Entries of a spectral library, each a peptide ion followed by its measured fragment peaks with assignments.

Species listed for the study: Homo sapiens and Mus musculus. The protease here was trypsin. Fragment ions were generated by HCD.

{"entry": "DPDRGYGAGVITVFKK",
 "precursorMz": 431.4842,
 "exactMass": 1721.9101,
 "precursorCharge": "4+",
 "mz": [110.0712,120.0806,129.0657,129.1021,130.0858,131.0814,136.0756,143.1175,147.1131,159.0765,159.0922,173.1280,175.1192,185.0917,185.1647,186.0882,197.1286,201.1226,213.1603,215.1393,231.1134,235.1196,275.2074,276.1705,285.1332,300.1323,338.6569,416.6815,422.2740,423.2187,445.1947,446.2860,450.6152,450.9467,480.7295,487.6306,487.9615,493.6347,511.3234,521.3466,529.0259,553.2918,553.5425,602.3850,622.3924,631.3555,662.3367,672.3519,677.2932,704.7029,723.8994,735.4750,737.3863,761.3233,774.3510,776.3664,797.4301,865.9600,866.4581,873.4224,889.3788,939.4919,939.9968,988.4370],
 "intensity": [3169,6547,1104,9999,1153,4965,3415,1312,2400,1413,1225,2289,1142,1310,3161,950,855,1750,842,848,812,1854,2136,3457,787,788,2073,1206,3877,1086,1871,843,819,2256,762,1102,1301,1104,1113,2727,835,1011,752,1114,7045,760,792,1402,1236,1577,1402,2546,1005,787,3205,903,1473,1209,1421,1271,5956,1239,1898,1522],
 "annotation": ["","immonium F","","y1-H2O","y1-NH3","","immonium Y","","y1","","","","","a2","","GAG internal","","","","","","","y2","","","","","b8^2","y3","","b9^2","y8^2","","","","","","","","y4","","","","","y5","","","","","","","y6","","b7","","","","","","","b9","","","b10"]}
Chance of being right: 0.99

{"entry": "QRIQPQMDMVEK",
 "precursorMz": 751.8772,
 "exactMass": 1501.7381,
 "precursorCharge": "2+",
 "mz": [110.0710,129.1019,130.0862,147.1124,159.0915,217.9151,227.1551,240.1331,244.0933,252.1094,258.1451,272.1740,276.1554,375.2227,403.7881,437.2289,446.2608,472.1871,499.2476,506.2609,526.3091,600.7626,601.2700,657.8071,733.3517,734.3145,742.3425,742.8546,743.3614,743.8478,821.3795,827.3114,882.4684,924.4107,926.4119,950.4369,977.4319,997.4800,1038.4143,1054.4504,1063.4801,1064.4740,1126.4771,1128.5277,1199.5999,1201.5387,1225.5570,1227.5890,1328.6404,1356.6479,1372.6431],
 "intensity": [8030,6936,3192,8487,2149,1129,925,1210,1035,1014,8050,2072,5760,1546,1014,1977,1065,1676,5020,2293,3641,4826,9999,1294,1664,905,4196,4113,6996,1428,1286,1364,1607,1061,1366,1945,3161,7860,1285,1067,1760,5163,2584,5921,3854,3269,1649,6112,1190,4075,1240],
 "annotation": ["","y1-H2O","y1-NH3","y1","","","","","","","y2-H2O","","y2","y3","","","","PQMD internal","b8^2","y4","b4","","","","","y6-H2O","","","p-NH3^2","","","","b7","","","","y8","b8","","","","","","b9","a10","y10-NH3","","b10","a11","b11",""]}
Chance of being right: 0.99

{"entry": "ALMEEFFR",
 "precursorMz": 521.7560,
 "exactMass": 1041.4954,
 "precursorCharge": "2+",
 "mz": [110.0712,115.0866,120.0806,129.1021,130.0860,136.0755,143.1178,147.1127,155.0813,155.1177,157.1333,158.0921,169.1331,173.1281,175.1188,183.1126,185.1282,185.1635,186.0878,187.1437,188.0734,199.1798,201.1232,207.1130,217.1370,227.1753,229.1188,233.0953,249.1599,260.1961,261.0903,277.1525,294.1808,305.1592,322.1879,390.1316,452.2276,469.2553,472.7365,492.2912,500.3148,508.2728,563.3305,564.3348,580.2904,598.2977,662.4005,663.4043,709.3249,727.3395,746.4103,748.3771,763.4479,764.4487,774.4329,788.4411,840.3667,858.3806,877.5437,904.5052,918.4852,944.4707,971.4620,1015.5278],
 "intensity": [788,251,2780,1064,472,5678,331,897,292,255,6410,381,529,779,1661,320,2427,262,284,234,246,273,1560,272,517,271,452,760,1969,238,672,697,442,641,476,325,263,1251,333,323,281,429,1119,1296,249,2776,388,940,597,5688,233,280,1293,3386,236,460,245,9999,472,730,263,268,358,488],
 "annotation": ["","","immonium F","","","","","","","","a2","y1-NH3","","","y1","","b2","","","","","","","","","","","ME-CO internal","","","ME internal","","","y2-NH3","y2","MEE internal","y3-NH3","y3","","","","","","","y4-H2O","y4","","","y5-H2O","y5","","","","","","","y6-H2O","y6","","","","","y7",""]}
Chance of being right: 0.99

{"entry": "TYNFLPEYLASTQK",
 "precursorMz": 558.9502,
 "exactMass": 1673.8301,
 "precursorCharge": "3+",
 "mz": [110.0717,120.0806,129.1021,130.0860,136.0755,147.1124,157.1337,159.0919,169.1334,175.1189,181.0609,183.1487,185.1645,187.1440,197.1284,199.0711,199.1807,201.1230,215.1390,217.0804,218.1492,226.1183,227.0670,227.1025,229.1171,237.1227,240.1336,243.1452,245.0758,297.1547,314.1768,379.1620,388.2295,423.1891,441.1951,463.2524,468.2605,485.2825,526.2314,534.2888,584.3531,611.3401,624.3508,647.3775,693.3884,705.3663,731.4263,810.4297,818.4537,826.4883,827.4690,837.4844,855.4438,859.4341,860.4376,887.5525,954.4497,972.5154,973.5248,1036.5248,1045.5499,1066.5409,1158.6162,1159.6119],
 "intensity": [632,1564,5043,598,3318,1304,424,840,1053,1167,549,741,533,1069,817,847,668,1798,938,594,635,1979,694,633,607,984,511,2042,911,716,436,646,562,417,547,636,564,9999,624,1554,1462,680,416,822,477,524,598,909,419,473,503,818,514,561,578,586,802,481,602,643,417,589,430,435],
 "annotation": ["","immonium F","y1-H2O","y1-NH3","immonium Y","y1","","","","","","","","","","","","","","","","","","","","a2","","","","","","b3","","","","y4","","","b4","y5","","","","y6","","","","y7","","","","","","","","","","","","y9","","","",""]}
Chance of being right: 0.99

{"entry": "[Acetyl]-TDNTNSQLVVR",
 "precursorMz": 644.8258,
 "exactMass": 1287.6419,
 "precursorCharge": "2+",
 "mz": [110.0711,116.0707,120.0805,126.0548,129.0659,129.1020,130.0860,144.0653,147.1128,159.0768,161.0923,171.0763,175.1188,189.0870,199.1811,216.0973,230.0772,240.1344,241.0808,242.1141,246.1549,250.1225,272.1706,274.1872,318.1439,329.1444,347.1558,363.1657,373.2556,432.2195,474.1835,486.3400,536.7640,547.2663,564.2971,614.3981,635.2755,635.7840,636.2988,659.3514,701.4312,758.3986,759.3867,760.3872,761.3748,765.3536,769.3136,778.3849,798.4419,806.4255,815.4756,827.3577,887.4543,914.4455,916.5353,925.4573,939.4317,1002.4817,1013.5435,1027.4988,1030.5526,1031.4142,1072.5201,1128.5508],
 "intensity": [7318,1357,3788,1673,1813,5750,2388,1909,4735,1392,1900,3803,7779,2251,1417,9470,2738,1248,3124,2486,4532,2295,1600,5504,1258,2634,1628,2280,4474,5301,1613,3530,1404,1206,1128,2572,2186,2600,1530,2693,7004,1757,2906,3049,2292,1223,1305,5661,1662,1267,9999,1654,1189,1447,4581,6297,2331,1351,2025,1505,1663,1730,4821,1746],
 "annotation": ["","a1","","","","","","b1","","","","","y1","","","","","","b2-H2O","","","","","y2","","","","","y3","","b4","y4","","","y10-H2O^2","y5","","","","","y6","","","","","","","","y7-NH3","","y7","","","","","","","","y9-NH3","","","","",""]}
Chance of being right: 0.99

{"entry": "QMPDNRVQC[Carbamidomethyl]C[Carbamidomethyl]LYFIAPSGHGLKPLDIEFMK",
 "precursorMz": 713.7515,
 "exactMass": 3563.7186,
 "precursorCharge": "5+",
 "mz": [120.0807,129.1022,133.0430,136.0756,147.1127,167.0813,184.1079,214.1001,232.1112,233.1647,260.1064,261.1600,278.1536,283.1440,311.1383,355.6825,425.2220,470.2070,501.7092,515.7129,526.7496,549.2777,556.9637,558.2545,572.2545,580.6432,636.2566,639.7906,645.2634,653.7874,656.2982,667.3495,677.3760,692.7996,696.3732,701.8069,703.9058,710.3616,727.3190,742.9023,748.4117,761.8923,774.3303,782.3779,783.3371,786.4163,824.3722,825.9381,834.9427,847.8655,861.4622,870.4628,904.4042,927.0036,952.3989,992.5115,1000.5379,1082.0732,1120.6040,1143.5028,1290.7212,1306.5697,1385.5830,1453.6362],
 "intensity": [5043,1084,706,3962,825,2423,3025,411,2186,782,1222,456,649,702,663,405,752,557,480,1135,386,543,2427,746,1295,666,852,584,724,1387,380,864,511,1439,640,1116,383,604,735,448,392,392,2293,504,1170,828,444,746,9999,2020,602,5961,457,2910,552,1940,2536,1246,525,857,616,579,378,395],
 "annotation": ["immonium F","y1-H2O","immonium C(cam)","immonium Y","y1","","","","a2","FI-CO internal","b2","FI internal","y2","YF-CO internal","YF internal","","y3","","","","","PSGHGL internal","y15^3","","","y16^3","b10-H2O^2","","b10^2","","","y5","","b11-H2O^2","","b11^2","","PDNRVQ internal","","y13^2","","","b12-H2O^2","y6","b12^2","y14^2","b7-NH3","y15-H2O^2","y15^2","b13-H2O^2","y16-H2O^2","y16^2","b14-H2O^2","y17^2","","y8","y18^2","y19^2","y9","","y11","","b11-NH3",""]}
Chance of being right: 0.99